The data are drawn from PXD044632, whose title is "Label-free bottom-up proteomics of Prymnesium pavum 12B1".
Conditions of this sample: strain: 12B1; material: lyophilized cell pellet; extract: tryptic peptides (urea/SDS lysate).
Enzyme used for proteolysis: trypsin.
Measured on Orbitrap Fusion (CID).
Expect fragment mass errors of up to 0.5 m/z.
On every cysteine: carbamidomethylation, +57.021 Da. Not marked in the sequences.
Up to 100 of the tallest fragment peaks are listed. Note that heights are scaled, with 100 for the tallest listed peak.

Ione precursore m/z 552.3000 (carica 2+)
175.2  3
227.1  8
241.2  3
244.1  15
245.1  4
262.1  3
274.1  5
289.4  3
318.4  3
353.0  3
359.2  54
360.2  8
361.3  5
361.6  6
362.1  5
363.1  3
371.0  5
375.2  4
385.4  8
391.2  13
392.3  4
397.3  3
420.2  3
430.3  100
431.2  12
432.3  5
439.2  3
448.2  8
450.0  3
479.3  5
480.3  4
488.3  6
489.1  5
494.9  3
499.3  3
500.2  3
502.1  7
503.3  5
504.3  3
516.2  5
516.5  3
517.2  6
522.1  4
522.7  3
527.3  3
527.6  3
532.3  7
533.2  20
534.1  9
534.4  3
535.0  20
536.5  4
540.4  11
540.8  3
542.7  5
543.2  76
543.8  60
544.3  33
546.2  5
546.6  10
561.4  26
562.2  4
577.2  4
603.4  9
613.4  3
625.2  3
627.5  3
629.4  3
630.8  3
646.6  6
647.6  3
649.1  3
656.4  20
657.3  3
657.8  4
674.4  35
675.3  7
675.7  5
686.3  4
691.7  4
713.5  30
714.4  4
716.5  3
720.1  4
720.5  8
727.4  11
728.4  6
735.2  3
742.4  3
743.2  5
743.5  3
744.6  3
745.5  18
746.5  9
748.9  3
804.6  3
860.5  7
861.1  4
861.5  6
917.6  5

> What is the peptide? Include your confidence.
WGFGLLAPSR
Confidence in the match: almost certain
Alternative assignments: none

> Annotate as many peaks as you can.
175.2 is y1, 244.1 is b2, 262.1 is y2, 359.2 is y3, 360.2 is y3 isotope, 391.2 is b3, 392.3 is b3 isotope, 420.2 is a4, 430.3 is y4, 431.2 is y4 isotope, 448.2 is b4, 543.8 is p-H2O++, 561.4 is b5, 562.2 is b5 isotope, 656.4 is y6 or b6-H2O, 674.4 is b6, 675.3 is b6 isotope, 713.5 is y7, 714.4 is y7 isotope, 727.4 is b7-H2O, 728.4 is b7-H2O isotope, 745.5 is b7, 746.5 is b7 isotope, 860.5 is y8, 917.6 is y9

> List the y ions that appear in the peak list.
y1, y2, y3, y4, y7, y8 and y9.

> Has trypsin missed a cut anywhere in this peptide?
The peptide contains none.

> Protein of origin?
Fluoride ion transporter CrcB (AB1Y20_022551, A0AB34JGK8), residues 89 to 98.

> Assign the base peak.
For m/z 430.3, the assignment is y4: the last 4 residues (APSR), charge 1+.